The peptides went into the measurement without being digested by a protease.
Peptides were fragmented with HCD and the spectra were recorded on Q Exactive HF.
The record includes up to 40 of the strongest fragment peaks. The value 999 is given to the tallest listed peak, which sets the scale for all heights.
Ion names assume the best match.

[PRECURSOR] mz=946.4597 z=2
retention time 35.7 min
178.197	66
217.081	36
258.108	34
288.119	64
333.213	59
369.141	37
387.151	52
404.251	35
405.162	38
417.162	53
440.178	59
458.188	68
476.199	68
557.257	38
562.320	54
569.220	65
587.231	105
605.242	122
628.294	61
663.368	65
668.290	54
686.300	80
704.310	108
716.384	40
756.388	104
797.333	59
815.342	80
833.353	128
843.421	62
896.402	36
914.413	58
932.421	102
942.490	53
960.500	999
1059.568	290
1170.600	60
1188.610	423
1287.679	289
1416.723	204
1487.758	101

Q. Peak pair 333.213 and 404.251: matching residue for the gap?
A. The gap is 71.038, which matches alanine (A), residue mass 71.037.

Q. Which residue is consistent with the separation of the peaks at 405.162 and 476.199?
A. A residue mass of 71.037, that of alanine (A), matches the observed gap of 71.037.

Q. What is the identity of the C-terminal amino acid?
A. That is valine (V).

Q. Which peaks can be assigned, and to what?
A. 217.08 internal-SE; 258.11 b3-H2O; 288.12 internal-SEA; 333.21 y3; 387.15 b4-H2O; 404.25 y4; 405.16 b4; 417.16 internal-SEAE; 458.19 b5-H2O; 476.20 b5; 557.26 internal-PAETSA; 562.32 y6; 587.23 b6-H2O; 605.24 b6; 663.37 y7; 686.30 b7-H2O; 704.31 b7; 815.34 b8-H2O; 833.35 b8; 843.42 y17-H2O^2; 914.41 b9-H2O; 932.42 b9; 942.49 y10-H2O; 960.50 y10; 1059.57 y11; 1170.60 y12-H2O; 1188.61 y12; 1287.68 y13; 1416.72 y14; 1487.76 y15

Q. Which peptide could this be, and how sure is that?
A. STSEAEVEVPAETSAAKSV 0.99

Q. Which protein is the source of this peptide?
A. Rhodanese domain-containing protein (LOC112287651, A9SUK7), residues 549 to 567.

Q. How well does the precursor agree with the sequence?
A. Computed m/z 946.4602, giving -0.5 ppm error.

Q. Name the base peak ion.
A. m/z 960.500 is y10: the last 10 residues (PAETSAAKSV), charge 1+.